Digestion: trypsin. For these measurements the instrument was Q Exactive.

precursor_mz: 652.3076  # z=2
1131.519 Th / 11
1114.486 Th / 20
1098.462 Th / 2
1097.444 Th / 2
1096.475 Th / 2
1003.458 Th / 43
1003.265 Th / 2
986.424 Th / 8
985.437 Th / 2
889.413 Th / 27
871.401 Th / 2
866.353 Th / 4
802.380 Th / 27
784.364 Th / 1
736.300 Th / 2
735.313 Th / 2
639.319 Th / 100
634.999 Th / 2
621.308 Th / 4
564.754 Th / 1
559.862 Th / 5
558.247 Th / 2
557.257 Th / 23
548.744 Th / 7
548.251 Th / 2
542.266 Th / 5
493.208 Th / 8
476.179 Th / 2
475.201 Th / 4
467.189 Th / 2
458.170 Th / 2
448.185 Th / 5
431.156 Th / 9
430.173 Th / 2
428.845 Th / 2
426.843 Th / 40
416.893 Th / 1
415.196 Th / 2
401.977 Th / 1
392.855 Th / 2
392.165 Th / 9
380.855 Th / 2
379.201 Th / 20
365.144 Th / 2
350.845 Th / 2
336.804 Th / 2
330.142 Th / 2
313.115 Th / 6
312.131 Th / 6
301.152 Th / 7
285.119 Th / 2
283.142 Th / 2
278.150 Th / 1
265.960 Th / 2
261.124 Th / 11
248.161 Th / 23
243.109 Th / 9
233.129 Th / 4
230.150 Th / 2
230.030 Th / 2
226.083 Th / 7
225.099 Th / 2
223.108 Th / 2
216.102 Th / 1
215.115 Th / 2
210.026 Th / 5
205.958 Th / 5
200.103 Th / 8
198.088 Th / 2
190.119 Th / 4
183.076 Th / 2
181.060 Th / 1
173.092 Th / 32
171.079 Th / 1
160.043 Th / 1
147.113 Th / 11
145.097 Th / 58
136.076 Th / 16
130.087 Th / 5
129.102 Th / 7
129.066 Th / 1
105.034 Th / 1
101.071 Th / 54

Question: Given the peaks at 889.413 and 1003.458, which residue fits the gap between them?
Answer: The gap comes to 114.045. The residue that fits is asparagine (N), residue mass 114.043.

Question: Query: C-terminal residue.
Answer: Lysine, written K.

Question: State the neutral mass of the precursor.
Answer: The calculation (m/z − 1.00728) × 2 returns 1302.601 Da.

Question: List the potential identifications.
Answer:
1) TAQNSYPYMTK: fairly confident, 90%

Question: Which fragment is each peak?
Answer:
101.071 Q immonium
129.102 y1-H2O
130.087 y1-NH3
136.076 Y immonium
145.097 a2
147.113 y1
173.092 b2
200.103 int(AQ)
215.115 int(QN-CO)
230.150 y2-H2O
233.129 int(YP-CO)
243.109 int(QN)
248.161 y2
261.124 int(YP)
283.142 b3-H2O
301.152 b3
312.131 int(QNS-H2O)
330.142 int(QNS)
365.144 int(NSY)
379.201 y3
392.165 int(PYM)
415.196 b4
493.208 int(QNSY)
542.266 y4
557.257 y9-H2O++
621.308 y5-H2O
639.319 y5
784.364 y6-H2O
802.380 y6
871.401 y7-H2O
889.413 y7
986.424 y8-NH3
1003.458 y8
1114.486 y9-NH3
1131.519 y9